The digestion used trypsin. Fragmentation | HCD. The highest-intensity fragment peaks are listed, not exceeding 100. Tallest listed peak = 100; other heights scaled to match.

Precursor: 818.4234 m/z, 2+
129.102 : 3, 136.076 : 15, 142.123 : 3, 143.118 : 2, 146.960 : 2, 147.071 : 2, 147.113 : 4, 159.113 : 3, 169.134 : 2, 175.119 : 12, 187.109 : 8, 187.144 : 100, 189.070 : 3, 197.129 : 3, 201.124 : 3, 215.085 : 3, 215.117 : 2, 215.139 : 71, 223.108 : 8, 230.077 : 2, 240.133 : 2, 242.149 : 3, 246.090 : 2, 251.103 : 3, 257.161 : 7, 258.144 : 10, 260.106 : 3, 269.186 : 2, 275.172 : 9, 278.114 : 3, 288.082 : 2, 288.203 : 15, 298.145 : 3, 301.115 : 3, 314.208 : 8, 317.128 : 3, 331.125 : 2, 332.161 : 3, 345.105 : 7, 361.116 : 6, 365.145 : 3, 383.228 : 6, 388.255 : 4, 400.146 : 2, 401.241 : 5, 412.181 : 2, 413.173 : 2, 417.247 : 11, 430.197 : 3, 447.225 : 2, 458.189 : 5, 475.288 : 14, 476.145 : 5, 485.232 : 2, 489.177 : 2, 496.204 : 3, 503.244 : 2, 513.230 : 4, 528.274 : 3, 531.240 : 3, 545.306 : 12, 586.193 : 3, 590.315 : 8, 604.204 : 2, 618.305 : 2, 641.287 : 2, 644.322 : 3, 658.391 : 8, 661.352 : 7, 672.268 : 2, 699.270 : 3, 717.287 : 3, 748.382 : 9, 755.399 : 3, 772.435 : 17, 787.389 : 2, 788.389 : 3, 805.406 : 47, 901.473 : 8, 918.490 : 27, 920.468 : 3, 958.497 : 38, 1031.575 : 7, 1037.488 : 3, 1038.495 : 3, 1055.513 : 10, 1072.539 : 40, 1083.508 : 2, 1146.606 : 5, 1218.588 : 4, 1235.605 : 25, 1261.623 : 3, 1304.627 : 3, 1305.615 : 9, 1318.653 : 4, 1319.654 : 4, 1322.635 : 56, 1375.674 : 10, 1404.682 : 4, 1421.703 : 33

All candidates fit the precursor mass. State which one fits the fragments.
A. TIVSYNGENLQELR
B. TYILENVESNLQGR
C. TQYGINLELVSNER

TIVSYNGENLQELR, option A.

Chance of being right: 0.99
Marked peaks: 136.08: imm Y; 159.11: int. VS-CO; 175.12: y1+; 187.11: int. VS; 187.14: a2+; 197.13: b2-H2O+; 215.14: b2+; 223.11: int. SY-CO; 242.15: int. LQ; 251.10: int. SY; 278.11: int. YN; 288.20: y2+; 301.12: int. NGE; 314.21: b3+; 365.15: int. SYN; 383.23: b4-H2O+; 401.24: b4+; 417.25: y3+; 485.23: int. ENLQ; 528.27: y4-NH3+; 545.31: y4+; 618.31: y10++; 658.39: y5+; 755.40: y6-NH3+; 772.44: y6+; 901.47: y7+; 958.50: y8+; 1055.51: y9-NH3+; 1072.54: y9+; 1235.61: y10+; 1304.63: y11-H2O+; 1305.62: y11-NH3+; 1322.64: y11+; 1404.68: y12-NH3+; 1421.70: y12+
Another precursor seems to contribute: GAMGGDDLLGSADSIQK, charge 2, m/z 817.89; its peaks: 147.11: y1+; 260.11: b3+; 275.17: y2+; 317.13: b4+; 388.26: y3+; 475.29: y4+; 489.18: b6+; 590.32: y5+; 604.20: b7+; 661.35: y6+; 717.29: b8+; 748.38: y7+; 805.41: y8+; 918.49: y9+; 1031.58: y10+; 1146.61: y11+; 1261.62: y12+; 1318.65: y13+; 1375.67: y14+